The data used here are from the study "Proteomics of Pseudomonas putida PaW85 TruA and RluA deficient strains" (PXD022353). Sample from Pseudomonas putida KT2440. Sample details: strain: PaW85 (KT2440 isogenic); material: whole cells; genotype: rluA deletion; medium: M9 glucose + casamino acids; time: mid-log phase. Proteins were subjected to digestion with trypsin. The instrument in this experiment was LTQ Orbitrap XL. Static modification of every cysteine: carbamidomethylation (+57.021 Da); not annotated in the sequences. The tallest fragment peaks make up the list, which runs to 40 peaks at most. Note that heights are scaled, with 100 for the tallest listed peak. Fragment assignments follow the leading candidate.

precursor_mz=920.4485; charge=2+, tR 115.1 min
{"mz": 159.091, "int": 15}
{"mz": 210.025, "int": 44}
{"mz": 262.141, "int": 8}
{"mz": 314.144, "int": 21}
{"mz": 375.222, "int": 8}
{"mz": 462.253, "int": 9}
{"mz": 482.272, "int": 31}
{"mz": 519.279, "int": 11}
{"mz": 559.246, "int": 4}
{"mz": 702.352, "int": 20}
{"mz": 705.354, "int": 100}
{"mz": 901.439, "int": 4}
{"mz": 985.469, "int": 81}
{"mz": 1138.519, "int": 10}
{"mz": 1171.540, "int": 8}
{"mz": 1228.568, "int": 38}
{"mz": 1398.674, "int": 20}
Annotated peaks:
482.272 y4+
702.352 y6+
985.469 y9+
1171.540 y10+
1228.568 y11+
1398.674 y13+
314.144 b3+
1138.519 b11+
159.091 W immonium
Top candidate: NAQQGLGWPADGYPTHK
Confidence in the match: 0.90
Other possibilities: nothing close
PTMs: none | Matched intensity: 57% | Bonds covered: 7 of 16 | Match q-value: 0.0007 | From protein: Membrane-bound lytic murein transglycosylase (PP_4798, Q88DM7) | Observed mass: 1838.882 Da | Order not shown by the fragments: N1-Q3, G5-L6, P9-D11, G12-Y13, P14-K17